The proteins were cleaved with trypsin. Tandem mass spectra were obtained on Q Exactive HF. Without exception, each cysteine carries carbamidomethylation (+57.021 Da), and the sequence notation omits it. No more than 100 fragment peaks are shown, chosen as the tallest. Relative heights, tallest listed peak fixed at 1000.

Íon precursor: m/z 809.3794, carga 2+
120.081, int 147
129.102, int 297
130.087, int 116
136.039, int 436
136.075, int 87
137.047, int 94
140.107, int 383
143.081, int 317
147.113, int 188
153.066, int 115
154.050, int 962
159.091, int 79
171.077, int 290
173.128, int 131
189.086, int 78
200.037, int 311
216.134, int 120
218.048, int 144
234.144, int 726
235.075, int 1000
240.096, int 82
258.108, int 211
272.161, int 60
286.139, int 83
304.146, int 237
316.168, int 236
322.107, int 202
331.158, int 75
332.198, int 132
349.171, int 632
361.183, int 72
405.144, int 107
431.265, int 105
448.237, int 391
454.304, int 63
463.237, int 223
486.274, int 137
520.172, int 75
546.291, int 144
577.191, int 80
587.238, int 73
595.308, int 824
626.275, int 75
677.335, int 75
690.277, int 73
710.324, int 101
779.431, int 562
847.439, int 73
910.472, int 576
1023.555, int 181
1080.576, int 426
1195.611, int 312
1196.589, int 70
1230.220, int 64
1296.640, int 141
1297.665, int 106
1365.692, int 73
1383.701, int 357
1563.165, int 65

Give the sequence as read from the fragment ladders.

Precursor m/z 809.3794, charge 2+, neutral mass 1616.744 Da.

The y ions, taken from the C-terminus, build up from water plus a proton (19.018):
y1 147.113: +128.095 = K
y2 234.144: +87.031 = S
y3 349.171: +115.027 = D
y4 448.237: +99.066 = V
y5 595.308: +147.071 = F
y? 779.431: +184.123 = a gap consistent with A + L/I
y? 910.472: +131.041 = M
y? 1023.555: +113.083 = L/I
y? 1080.576: +57.021 = G
y? 1195.611: +115.035 = D
y? 1296.640: +101.029 = T
From the final y ion to the full peptide (MH+): 321.11 = a stretch that the mass alone does not identify

The b ions, taken from the N-terminus, build up from a proton (1.007):
b2 235.075: +234.068 = a gap consistent with M(+15.99) + S
b3 322.107: +87.032 = S

Together the steps give <gap 234.068>STDGLM<gap 184.123>FVDSK, with each open stretch written as its mass. Read L as L or I.

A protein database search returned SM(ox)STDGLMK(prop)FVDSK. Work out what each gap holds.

The gap of 234.068 is SM(ox), calculated 234.067.
The gap of 184.123 is K(prop), calculated 184.121.
Calculated mass 1616.743 Da; observed 1616.744 Da.

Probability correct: 90%
Ion assignments: y1+ +K (147.113), y2+ +S (234.144), y3+ +D (349.171), y4+ +V (448.237), y5+ +F (595.308), y6+ +K(prop) (779.431), y7+ +M (910.472), y8+ +L (1023.555), y9+ +G (1080.576), y10+ +D (1195.611), y11+ +T (1296.640), b2+ +SM(ox) (235.075), b3+ +S (322.107), y1-H2O+ (129.102), y1-NH3+ (130.087), y2-H2O+ (216.134), y3-H2O+ (331.158), b2-CH4SO+ (171.077), b3-CH4SO+ (258.108), b4-H2O+ (405.144), b5-H2O+ (520.172), b6-H2O+ (577.191), b7-H2O+ (690.277), internal ST (189.086), internal DGL (286.139), internal MK(prop) (316.168), internal K(prop)F (332.198), internal K(prop)FV (431.265), internal MK(prop)F (463.237), internal GLMK(prop) (486.274), internal K(prop)FVD (546.291), F immonium (120.081)